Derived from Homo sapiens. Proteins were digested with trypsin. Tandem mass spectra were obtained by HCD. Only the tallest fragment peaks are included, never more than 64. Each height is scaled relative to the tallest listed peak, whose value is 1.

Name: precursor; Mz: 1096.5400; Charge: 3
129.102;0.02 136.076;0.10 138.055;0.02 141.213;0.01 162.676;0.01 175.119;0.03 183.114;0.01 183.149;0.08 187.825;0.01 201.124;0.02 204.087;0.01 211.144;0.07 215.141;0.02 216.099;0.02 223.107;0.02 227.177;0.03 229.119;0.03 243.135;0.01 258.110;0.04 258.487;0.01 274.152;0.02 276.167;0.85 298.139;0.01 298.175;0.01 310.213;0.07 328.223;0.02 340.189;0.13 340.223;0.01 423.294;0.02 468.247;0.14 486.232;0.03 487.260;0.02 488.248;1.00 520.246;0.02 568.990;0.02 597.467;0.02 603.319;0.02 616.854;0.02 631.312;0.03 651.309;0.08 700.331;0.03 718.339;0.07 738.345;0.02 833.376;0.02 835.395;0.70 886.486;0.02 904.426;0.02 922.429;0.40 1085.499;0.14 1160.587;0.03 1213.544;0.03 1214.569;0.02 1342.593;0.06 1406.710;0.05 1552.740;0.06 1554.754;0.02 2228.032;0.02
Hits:
- ILTLTTNEEYLDLSQPLEQYSPSYPDTR at M+1 0.90
Modified residues: none; Calculated monoisotopic mass: 3285.5929 Da; Explained intensity: 91%; Protein's organism: Homo sapiens
Fragment assignments: 136.076: imm(Y) | 175.119: y1 | 183.114: int LS-H2O | 183.149: int PL-CO | 201.124: int LS | 211.144: int PL | 215.141: int LT | 216.099: int TN | 227.177: b2 | 229.119: int LD | 243.135: int LE | 258.110: int EQ | 276.167: y2 | 310.213: b3-H2O | 328.223: b3 | 340.189: int PLE | 423.294: b4-H2O | 468.247: int QPLE | 488.248: y4 | 631.312: int PLEQY | 651.309: y5 | 718.339: int PLEQYS | 738.345: y6 | 835.395: y7 | 886.486: b8 | 904.426: y8-H2O | 922.429: y8 | 1085.499: y9 | 1160.587: b10-H2O | 1213.544: y10 | 1342.593: y11 | 1406.710: b12 | 1552.740: y13